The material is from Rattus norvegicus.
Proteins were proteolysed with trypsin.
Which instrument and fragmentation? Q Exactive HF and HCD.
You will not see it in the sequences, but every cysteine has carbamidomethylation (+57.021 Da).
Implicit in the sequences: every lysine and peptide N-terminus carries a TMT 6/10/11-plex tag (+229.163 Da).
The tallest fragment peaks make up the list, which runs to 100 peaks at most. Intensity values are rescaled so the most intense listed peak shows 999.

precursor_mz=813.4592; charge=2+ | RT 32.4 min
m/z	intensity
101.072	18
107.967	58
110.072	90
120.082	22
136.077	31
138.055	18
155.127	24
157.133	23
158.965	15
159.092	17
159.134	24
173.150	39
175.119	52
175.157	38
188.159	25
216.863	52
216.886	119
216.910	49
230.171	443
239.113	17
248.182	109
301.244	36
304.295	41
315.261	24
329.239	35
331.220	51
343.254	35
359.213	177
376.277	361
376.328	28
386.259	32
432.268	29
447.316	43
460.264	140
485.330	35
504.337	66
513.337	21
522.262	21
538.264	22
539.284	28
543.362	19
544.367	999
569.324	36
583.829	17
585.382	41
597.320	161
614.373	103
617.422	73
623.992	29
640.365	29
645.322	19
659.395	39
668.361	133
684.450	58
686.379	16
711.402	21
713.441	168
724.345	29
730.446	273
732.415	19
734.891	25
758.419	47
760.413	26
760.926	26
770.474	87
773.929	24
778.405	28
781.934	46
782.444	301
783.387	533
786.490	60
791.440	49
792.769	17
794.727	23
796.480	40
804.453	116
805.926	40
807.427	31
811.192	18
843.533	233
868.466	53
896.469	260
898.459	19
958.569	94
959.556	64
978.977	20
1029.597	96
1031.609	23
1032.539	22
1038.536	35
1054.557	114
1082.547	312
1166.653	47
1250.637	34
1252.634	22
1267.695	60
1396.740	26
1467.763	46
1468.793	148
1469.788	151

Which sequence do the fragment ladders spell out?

A neutral mass of 1624.904 Da follows from the precursor at m/z 813.4592 with charge 2+.

The y ions, taken from the C-terminus, build up from water plus a proton (19.018):
y1 376.277: +357.259 = K(+229.16)
y2 447.316: +71.039 = A
y3 544.367: +97.051 = P
y4 730.446: +186.079 = W
y5 843.533: +113.087 = L/I
y6 958.569: +115.036 = D
y7 1029.597: +71.028 = A
y8 1166.653: +137.056 = H
y9 1267.695: +101.042 = T
Gap from the last y ion to MH+: 358.22 = E with the terminal +229.16

From the N-terminus, the b series, with one proton (1.007) as its origin:
b1 359.213: +358.206 = E with the terminal +229.16
b2 460.264: +101.051 = T
b3 597.320: +137.056 = H
b4 668.361: +71.041 = A
b5 783.387: +115.026 = D
b6 896.469: +113.082 = L/I
b7 1082.547: +186.078 = W
b9 1250.637: +168.090 = possibly A + P
The last b ion falls 357.26 short of MH+ minus water, which corresponds to K(+229.16)

Sequence matched: ETHADLWPAK (theoretical mass 1624.898 Da). The steps do not tell L from I, so the letters chosen there are not shown by the ladders.

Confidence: 99%
Fragment matches: 376.28 y1, 447.32 y2, 544.37 y3, 730.45 y4, 843.53 y5, 958.57 y6, 1029.60 y7, 1166.65 y8, 583.83 y8++, 1267.70 y9, 359.21 b1, 460.26 b2, 597.32 b3, 668.36 b4, 783.39 b5, 896.47 b6, 1082.55 b7, 1250.64 b9, 331.22 a1, 432.27 a2, 569.32 a3, 640.37 a4, 1054.56 a7, 804.45 prec-H2O++, 239.11 int TH, 110.07 Imm-H, 159.09 Imm-W, 230.17 whole tag